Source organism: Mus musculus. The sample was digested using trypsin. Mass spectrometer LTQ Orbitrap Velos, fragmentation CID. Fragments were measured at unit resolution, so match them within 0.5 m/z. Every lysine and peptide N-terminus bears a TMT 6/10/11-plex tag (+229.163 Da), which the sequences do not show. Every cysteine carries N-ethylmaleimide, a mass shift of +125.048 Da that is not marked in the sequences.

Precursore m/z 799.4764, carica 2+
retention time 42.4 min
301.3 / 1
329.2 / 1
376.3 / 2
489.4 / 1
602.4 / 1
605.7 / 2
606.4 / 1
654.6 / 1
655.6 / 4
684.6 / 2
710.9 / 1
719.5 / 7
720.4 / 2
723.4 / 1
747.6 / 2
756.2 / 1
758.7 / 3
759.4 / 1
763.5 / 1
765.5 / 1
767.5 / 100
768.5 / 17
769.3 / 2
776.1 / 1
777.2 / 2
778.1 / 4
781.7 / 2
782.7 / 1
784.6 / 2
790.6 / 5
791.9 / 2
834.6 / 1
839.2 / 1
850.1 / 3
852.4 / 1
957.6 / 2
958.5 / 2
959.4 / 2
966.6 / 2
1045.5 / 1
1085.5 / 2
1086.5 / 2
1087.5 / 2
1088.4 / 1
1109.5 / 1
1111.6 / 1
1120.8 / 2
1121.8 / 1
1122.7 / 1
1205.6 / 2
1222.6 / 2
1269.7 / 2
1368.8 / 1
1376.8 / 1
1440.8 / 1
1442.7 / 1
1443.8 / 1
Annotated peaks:
790.6,precursor-H2O^2
966.6,y6
1269.7,y9
Interpretation: VM[+15.9949]GVNSYILK
How sure: 0.90
Modified residues: oxidation on M2
Error: +4.2 ppm